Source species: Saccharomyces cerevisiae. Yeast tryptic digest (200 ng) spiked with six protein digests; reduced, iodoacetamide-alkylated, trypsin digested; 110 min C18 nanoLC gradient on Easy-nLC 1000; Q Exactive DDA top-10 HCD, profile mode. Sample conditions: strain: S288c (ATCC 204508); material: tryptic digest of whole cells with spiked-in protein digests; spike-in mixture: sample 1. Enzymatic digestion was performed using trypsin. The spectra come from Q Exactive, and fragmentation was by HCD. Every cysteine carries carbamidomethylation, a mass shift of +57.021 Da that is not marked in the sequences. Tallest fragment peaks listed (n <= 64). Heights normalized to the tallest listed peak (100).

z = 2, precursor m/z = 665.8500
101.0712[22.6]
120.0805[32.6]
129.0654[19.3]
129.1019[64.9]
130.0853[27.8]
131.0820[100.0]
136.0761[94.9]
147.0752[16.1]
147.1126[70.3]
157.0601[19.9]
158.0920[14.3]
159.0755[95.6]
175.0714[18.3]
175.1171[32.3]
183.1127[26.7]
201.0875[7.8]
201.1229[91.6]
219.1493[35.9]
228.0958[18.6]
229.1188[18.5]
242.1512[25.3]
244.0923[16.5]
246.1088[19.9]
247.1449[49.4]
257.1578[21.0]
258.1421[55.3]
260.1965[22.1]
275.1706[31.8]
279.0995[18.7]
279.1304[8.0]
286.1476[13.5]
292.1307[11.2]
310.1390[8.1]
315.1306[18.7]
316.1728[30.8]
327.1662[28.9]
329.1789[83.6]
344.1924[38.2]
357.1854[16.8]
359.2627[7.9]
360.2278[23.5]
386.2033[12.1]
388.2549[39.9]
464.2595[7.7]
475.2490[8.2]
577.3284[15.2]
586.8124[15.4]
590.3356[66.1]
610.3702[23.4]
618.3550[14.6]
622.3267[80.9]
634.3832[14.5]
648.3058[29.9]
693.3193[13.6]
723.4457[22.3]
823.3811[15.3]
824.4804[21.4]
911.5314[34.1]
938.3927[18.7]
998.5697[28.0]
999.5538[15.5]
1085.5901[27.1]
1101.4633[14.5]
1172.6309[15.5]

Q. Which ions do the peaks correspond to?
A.
- 131.0820: a2
- 159.0755: b2
- 329.1789: int TIN
- 622.3267: y12++
- 147.1126: y1
- 129.1019: y1-H2O
- 911.5314: y8
- 998.5697: y9
- 130.0853: y1-NH3
- 1085.5901: y10
- 610.3702: y5
- 723.4457: y6
- 260.1965: y2
- 246.1088: b3
- 315.1306: b4-H2O
- 228.0958: b3-H2O
- 1172.6309: y11
- 586.8124: y11++
- 359.2627: y3
- 464.2595: int INHV

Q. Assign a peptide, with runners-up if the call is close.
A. {"SASSSSTINHVLK": 0.99}

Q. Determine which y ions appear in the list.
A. y1, y2, y3, y5, y6, y8, y9, y10, y11 and y12.